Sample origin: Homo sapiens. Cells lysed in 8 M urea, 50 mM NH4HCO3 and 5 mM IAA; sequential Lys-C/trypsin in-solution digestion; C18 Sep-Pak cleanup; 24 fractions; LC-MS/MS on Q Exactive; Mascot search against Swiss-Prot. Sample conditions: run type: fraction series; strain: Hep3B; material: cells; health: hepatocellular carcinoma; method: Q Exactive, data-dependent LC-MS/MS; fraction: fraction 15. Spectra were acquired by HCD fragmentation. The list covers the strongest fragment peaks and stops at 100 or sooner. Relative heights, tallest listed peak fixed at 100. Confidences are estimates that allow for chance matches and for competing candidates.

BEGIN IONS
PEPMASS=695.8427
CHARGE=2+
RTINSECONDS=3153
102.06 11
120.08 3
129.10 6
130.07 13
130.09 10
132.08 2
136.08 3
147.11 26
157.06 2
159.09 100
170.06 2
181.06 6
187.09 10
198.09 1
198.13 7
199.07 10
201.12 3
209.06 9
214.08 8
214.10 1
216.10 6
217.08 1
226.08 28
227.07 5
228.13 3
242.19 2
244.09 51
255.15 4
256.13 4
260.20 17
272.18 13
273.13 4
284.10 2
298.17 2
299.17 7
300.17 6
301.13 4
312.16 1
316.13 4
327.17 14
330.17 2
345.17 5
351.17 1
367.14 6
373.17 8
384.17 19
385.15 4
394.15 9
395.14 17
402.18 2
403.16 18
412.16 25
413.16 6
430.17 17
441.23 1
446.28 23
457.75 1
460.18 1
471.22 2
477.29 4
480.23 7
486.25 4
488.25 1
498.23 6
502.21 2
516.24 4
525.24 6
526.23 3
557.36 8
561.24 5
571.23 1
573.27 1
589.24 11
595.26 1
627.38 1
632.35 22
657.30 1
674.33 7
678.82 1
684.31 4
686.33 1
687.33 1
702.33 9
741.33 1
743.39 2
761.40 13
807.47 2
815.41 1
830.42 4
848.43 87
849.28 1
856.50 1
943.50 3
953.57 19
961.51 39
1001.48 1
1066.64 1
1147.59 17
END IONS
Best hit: ENWLSEWWLK [almost certain]
PTMs: none
Explained intensity: 72%
Taxon: Homo sapiens
Residues the ladder does not order: E1-N2
Fragment assignments:
102.06	a1
129.10	y1-H2O
130.09	y1-NH3
147.11	y1
159.09	immonium W
199.07	int. SE-H2O
201.12	int. LS
216.10	a2
217.08	int. SE
226.08	b2-H2O
227.07	b2-NH3
242.19	y2-H2O
244.09	b2
260.20	y2
272.18	int. WL-CO
273.13	int. NW-CO
300.17	int. WL
301.13	int. NW
312.16	int. LSE-H2O
316.13	int. EW
330.17	int. LSE
345.17	int. WW-CO
373.17	int. WW
385.15	int. SEW-H2O
402.18	a3
403.16	int. SEW
412.16	b3-H2O
430.17	b3
446.28	y3
486.25	int. WWL
502.21	int. EWW
516.24	int. WLSE
525.24	b4-H2O
526.23	b4-NH3
589.24	int. SEWW
632.35	y4
687.33	parent-NH3²⁺
741.33	b6-H2O
743.39	y5-H2O
761.40	y5
830.42	y6-H2O
848.43	y6
943.50	y7-H2O
961.51	y7
1147.59	y8